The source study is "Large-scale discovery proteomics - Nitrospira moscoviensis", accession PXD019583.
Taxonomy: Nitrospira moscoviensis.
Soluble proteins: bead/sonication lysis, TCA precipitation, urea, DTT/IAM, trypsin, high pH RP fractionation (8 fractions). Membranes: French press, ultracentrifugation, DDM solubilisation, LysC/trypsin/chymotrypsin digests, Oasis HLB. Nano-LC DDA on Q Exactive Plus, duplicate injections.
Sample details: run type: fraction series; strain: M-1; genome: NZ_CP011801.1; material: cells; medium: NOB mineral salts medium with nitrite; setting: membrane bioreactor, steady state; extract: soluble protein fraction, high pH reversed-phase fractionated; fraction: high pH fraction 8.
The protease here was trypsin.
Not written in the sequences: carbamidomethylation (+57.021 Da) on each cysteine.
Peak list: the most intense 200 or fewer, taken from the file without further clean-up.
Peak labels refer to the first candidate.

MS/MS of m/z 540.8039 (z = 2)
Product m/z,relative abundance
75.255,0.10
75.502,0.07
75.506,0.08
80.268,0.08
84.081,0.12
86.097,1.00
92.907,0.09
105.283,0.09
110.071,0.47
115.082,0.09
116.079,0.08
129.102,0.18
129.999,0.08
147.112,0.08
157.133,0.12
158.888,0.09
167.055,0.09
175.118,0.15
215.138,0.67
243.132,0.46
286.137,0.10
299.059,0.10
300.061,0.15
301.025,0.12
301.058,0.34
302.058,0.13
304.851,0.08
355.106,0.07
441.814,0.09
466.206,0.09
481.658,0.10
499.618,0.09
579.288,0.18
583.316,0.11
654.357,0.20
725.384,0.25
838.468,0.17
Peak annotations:
Imm-K-NH3 84.08
Imm-L/I 86.10
Imm-H 110.07
y1-H2O 129.10
y1 147.11
a2 215.14
b2 243.13
y5 583.32
y6 654.36
y7 725.38
y8 838.47
Leading candidate: IELAAGEHIK
Confidence in the match: almost certain, 99%
Calculated monoisotopic mass: 1079.5975 Da; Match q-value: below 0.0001; Protein's organism: Nitrospira moscoviensis; Stretches of unproven order: I1-E2, G6-I9